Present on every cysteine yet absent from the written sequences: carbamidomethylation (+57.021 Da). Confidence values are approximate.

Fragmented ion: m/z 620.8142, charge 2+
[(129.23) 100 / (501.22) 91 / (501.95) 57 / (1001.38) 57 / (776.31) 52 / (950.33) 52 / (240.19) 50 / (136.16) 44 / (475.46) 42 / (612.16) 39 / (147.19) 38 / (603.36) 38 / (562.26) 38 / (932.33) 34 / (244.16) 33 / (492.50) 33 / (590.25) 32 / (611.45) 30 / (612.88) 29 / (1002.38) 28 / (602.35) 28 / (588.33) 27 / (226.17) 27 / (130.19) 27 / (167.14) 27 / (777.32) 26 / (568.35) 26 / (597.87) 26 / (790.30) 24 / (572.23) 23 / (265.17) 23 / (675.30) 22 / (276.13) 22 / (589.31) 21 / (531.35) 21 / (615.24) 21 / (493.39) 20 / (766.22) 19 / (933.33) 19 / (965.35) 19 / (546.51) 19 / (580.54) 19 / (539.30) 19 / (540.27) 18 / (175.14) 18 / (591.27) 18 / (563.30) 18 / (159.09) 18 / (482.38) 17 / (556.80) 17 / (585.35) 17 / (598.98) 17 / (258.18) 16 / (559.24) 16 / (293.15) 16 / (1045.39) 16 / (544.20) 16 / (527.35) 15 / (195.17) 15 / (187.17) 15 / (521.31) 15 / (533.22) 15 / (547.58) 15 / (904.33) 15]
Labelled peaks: 129.23 (y1-H2O) | 147.19 (y1) | 240.19 (b2) | 258.18 (y2-H2O) | 276.13 (y2) | 475.46 (y4) | 501.22 (y9 2+) | 572.23 (y5-H2O) | 590.25 (y5) | 612.16 (parent-H2O 2+) | 766.22 (b7) | 776.31 (y7) | 777.32 (y7 iso1) | 904.33 (y8) | 965.35 (b9) | 1001.38 (y9) | 1002.38 (y9 iso1)
Matches: {"[Gln->pyro-Glu]-QKPQSVDQAEK": 0.99}
Chemical formula: C52H85N15O20 | Theoretical neutral mass: 1239.6095 Da | Mass error: +3.5 ppm | Explained intensity: 38% | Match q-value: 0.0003 | Protein: Cell division control protein 42 homolog (A0A913Y9T7) | Position in protein: 134-144 | Taxon: Exaiptasia diaphana | Measured neutral mass: 1239.614 Da

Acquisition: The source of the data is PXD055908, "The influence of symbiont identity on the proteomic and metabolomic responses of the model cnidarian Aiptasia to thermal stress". Biological source: Exaiptasia diaphana. Sample conditions: material: host tissue fraction (symbionts removed). For digestion, trypsin was used. Which instrument and fragmentation? Orbitrap Fusion Lumos and HCD. Expect fragment mass errors of up to 0.5 m/z.